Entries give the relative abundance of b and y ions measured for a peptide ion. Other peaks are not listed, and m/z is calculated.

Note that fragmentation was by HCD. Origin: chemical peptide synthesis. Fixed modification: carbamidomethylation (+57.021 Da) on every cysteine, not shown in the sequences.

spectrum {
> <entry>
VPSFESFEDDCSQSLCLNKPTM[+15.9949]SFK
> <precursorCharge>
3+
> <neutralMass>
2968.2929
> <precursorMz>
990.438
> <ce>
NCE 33
mz, I(rel), annotation
147.113, 21, y1+
197.128, 44, b2+
284.160, 34, b3+
294.181, 18, y2+
381.213, 22, y3+
560.271, 12, b5+
621.305, 15, y10++
629.296, 12, y5+
647.304, 12, b6+
726.349, 100, y6+
854.444, 16, y7+
968.487, 34, y8+
1023.950, 11, y17++
1038.442, 10, b9+
1081.571, 29, y9+
1088.471, 16, y18++
1153.468, 13, b10+
1205.522, 22, y20++
1241.602, 36, y10+
1354.686, 14, y11+
1441.718, 15, y12+
}

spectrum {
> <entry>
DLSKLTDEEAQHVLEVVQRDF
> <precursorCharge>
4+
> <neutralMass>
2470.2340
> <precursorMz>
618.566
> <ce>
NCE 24
mz, I(rel), annotation
166.086, 20, y1+
229.118, 17, b2+
279.168, 3, b5++
283.140, 4, y4++
332.674, 19, y5++
382.208, 8, y6++
437.214, 9, y3+
451.727, 3, b8++
516.248, 3, b9++
557.329, 3, b5+
565.273, 81, y4+
570.284, 8, b15+++
621.336, 3, y10++
664.341, 44, y5+
684.326, 8, b12++
685.365, 6, y11++
720.883, 10, y12++
731.050, 4, b19+++
733.860, 20, b13++
748.382, 58, y19+++
763.410, 14, y6+
769.392, 7, b20+++
773.404, 6, b7+
785.405, 10, y13++
790.402, 22, b14++
854.923, 100, b15++
892.452, 6, y7+
902.447, 3, b8+
904.457, 54, b16++
907.439, 3, y15++
1005.536, 4, y8+
}

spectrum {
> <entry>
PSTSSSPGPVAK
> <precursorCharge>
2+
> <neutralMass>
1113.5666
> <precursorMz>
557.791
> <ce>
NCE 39
mz, I(rel), annotation
147.113, 21, y1+
185.092, 34, b2+
218.150, 17, y2+
284.676, 3, y6++
286.140, 6, b3+
414.271, 25, y4+
471.293, 12, y5+
568.345, 100, y6+
655.377, 20, y7+
701.310, 5, b8+
742.409, 20, y8+
829.441, 24, y9+
930.489, 32, y10+
1017.521, 48, y11+
}

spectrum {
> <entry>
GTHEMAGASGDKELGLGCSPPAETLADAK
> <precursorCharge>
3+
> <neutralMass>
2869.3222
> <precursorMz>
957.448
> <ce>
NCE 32
mz, I(rel), annotation
147.113, 21, y1+
218.150, 41, y2+
296.135, 38, b3+
333.177, 23, y3+
404.214, 31, y4+
425.178, 65, b4+
506.769, 35, y10++
517.298, 20, y5+
556.218, 28, b5+
618.346, 34, y6+
627.255, 39, b6+
630.300, 7, y12++
636.270, 6, b13++
684.277, 11, b7+
692.812, 5, b14++
721.322, 11, b15++
747.388, 11, y7+
755.314, 26, b8+
777.865, 11, b16++
800.406, 7, y16++
806.375, 9, b17++
818.425, 12, y8+
842.346, 14, b9+
886.391, 8, b18++
915.478, 37, y9+
929.907, 14, b19++
1012.531, 100, y10+
1014.395, 7, b11+
1058.515, 9, y21++
1062.478, 5, b22++
1099.563, 32, y11+
1122.544, 19, y23++
1158.063, 11, y24++
1223.583, 13, y25++
1259.594, 19, y12+
1288.104, 9, y26++
1316.615, 46, y13+
1384.616, 8, b14+
1429.699, 8, y14+
1486.721, 20, y15+
1599.805, 10, y16+
}

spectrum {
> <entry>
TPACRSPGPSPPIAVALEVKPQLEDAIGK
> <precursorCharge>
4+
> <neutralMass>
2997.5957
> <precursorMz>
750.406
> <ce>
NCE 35
mz, I(rel), annotation
147.113, 25, y1+
199.108, 29, b2+
204.134, 66, y2+
270.145, 12, b3+
317.218, 17, y3+
388.255, 14, y4+
414.195, 7, b8++
462.721, 8, b9++
485.764, 17, y9++
503.282, 16, y5+
506.237, 21, b10++
549.811, 9, y10++
554.764, 12, b11++
586.277, 10, b5+
603.290, 20, b12++
631.035, 4, y18+++
632.325, 13, y6+
659.832, 15, b13++
663.386, 14, y19+++
673.309, 15, b6+
695.351, 26, b14++
720.409, 7, y13++
744.885, 9, b15++
745.409, 25, y7+
755.927, 10, y14++
780.404, 9, b16++
827.383, 39, b8+
840.980, 11, y16++
873.468, 8, y8+
946.049, 12, y18++
970.520, 100, y9+
1011.468, 49, b10+
1098.615, 20, y10+
1197.684, 13, y11+
1326.726, 12, y12+
1439.810, 6, y13+
1510.848, 12, y14+
}

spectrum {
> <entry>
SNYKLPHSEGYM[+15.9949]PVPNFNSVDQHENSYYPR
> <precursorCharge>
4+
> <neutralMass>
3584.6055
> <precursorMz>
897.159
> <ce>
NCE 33
mz, I(rel), annotation
175.119, 21, y1+
202.082, 100, b2+
272.172, 61, y2+
365.146, 38, b3+
435.235, 30, y3+
493.241, 10, b4+
533.241, 19, y8++
557.270, 26, b10++
597.270, 11, y9++
598.298, 21, y4+
606.325, 51, b5+
638.801, 30, b11++
654.784, 9, y10++
656.294, 13, y16+++
685.330, 29, y5+
704.318, 10, y11++
712.319, 59, b12++
747.834, 16, y12++
760.846, 10, b13++
799.373, 41, y6+
804.856, 11, y13++
810.380, 14, b14++
840.436, 20, b7+
878.390, 16, y14++
928.416, 40, y7+
935.411, 11, y15++
983.938, 92, y16++
1065.475, 34, y8+
1193.533, 22, y9+
1276.596, 16, b11+
1308.560, 32, y10+
1407.629, 10, y11+
1423.631, 14, b12+
1494.661, 13, y12+
1494.665, 13, b26++
}

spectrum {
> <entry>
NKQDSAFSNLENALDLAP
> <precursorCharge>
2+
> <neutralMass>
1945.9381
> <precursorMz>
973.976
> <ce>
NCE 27
mz, I(rel), annotation
116.071, 18, y1+
187.108, 12, y2+
644.300, 15, b6+
674.810, 9, b12++
710.329, 37, b13++
766.871, 9, b14++
791.368, 14, b7+
824.384, 100, b15++
878.400, 9, b8+
880.926, 16, b16++
916.445, 17, b17++
916.955, 15, y17++
1105.527, 12, b10+
}

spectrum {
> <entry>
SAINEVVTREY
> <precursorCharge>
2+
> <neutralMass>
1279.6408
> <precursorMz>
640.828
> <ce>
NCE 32
mz, I(rel), annotation
159.076, 50, b2+
182.081, 18, y1+
272.160, 23, b3+
311.124, 3, y2+
386.203, 8, b4+
467.225, 31, y3+
515.246, 18, b5+
568.273, 100, y4+
614.314, 3, b6+
}

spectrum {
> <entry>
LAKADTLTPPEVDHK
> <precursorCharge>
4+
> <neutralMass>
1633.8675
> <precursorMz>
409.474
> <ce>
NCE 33
mz, I(rel), annotation
142.589, 8, y2++
147.113, 63, y1+
185.128, 16, b2+
284.172, 100, y2+
362.685, 41, y6++
399.199, 30, y3+
411.211, 21, y7++
456.263, 23, b9++
498.267, 57, y4+
499.287, 11, b5+
600.335, 34, b6+
627.310, 34, y5+
713.419, 13, b7+
724.362, 66, y6+
821.415, 14, y7+
}

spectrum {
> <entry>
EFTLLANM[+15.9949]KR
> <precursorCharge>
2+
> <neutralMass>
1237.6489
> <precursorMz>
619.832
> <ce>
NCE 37
mz, I(rel), annotation
175.119, 37, y1+
277.118, 48, b2+
303.214, 12, y2+
318.168, 7, y5++
374.710, 17, y6++
378.166, 38, b3+
431.252, 8, y7++
450.249, 6, y3+
481.776, 7, y8++
491.250, 4, b4+
555.310, 5, y9++
564.292, 32, y4+
635.329, 100, y5+
748.413, 91, y6+
861.497, 28, y7+
962.545, 26, y8+
1109.614, 1, y9+
}

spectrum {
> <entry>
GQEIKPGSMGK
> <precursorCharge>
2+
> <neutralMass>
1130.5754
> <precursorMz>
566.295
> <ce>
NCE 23
mz, I(rel), annotation
147.113, 13, y1+
186.087, 80, b2+
204.134, 22, y2+
315.130, 70, b3+
428.214, 44, b4+
473.755, 42, y9++
576.281, 100, y6+
704.376, 55, y7+
817.460, 45, y8+
928.456, 29, b9+
946.503, 59, y9+
}